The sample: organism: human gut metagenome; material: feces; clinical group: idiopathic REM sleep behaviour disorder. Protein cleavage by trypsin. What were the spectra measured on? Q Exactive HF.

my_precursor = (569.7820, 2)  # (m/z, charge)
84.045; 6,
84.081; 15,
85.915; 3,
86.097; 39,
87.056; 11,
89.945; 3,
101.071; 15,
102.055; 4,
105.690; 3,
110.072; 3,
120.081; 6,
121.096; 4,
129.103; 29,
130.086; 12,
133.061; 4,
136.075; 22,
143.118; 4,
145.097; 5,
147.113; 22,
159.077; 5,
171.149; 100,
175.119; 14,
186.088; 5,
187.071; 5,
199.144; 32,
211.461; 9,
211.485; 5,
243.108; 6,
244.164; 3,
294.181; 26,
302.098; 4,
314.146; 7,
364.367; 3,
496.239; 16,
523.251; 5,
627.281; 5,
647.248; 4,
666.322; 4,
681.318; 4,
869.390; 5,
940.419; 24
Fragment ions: y1 = 147.11, y2 = 294.18, y4 = 496.24, y5 = 627.28, y5^2+ = 314.15, y7 = 869.39, y8 = 940.42, b2 = 199.14, y1-H2O = 129.10, y1-NH3 = 130.09, a2 = 171.15, internal-AN = 186.09, internal-NQ = 243.11, imm. Q-NH3 = 84.05, imm. K-NH3 = 84.08, imm. N = 87.06, imm. Q = 101.07, imm. F = 120.08
Call: VVANQMSDFK
Estimated probability: 99%
Other possibilities: none
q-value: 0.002; Precursor neutral mass: 1137.549 Da; Residues the ladder does not order: N4-Q5, S7-D8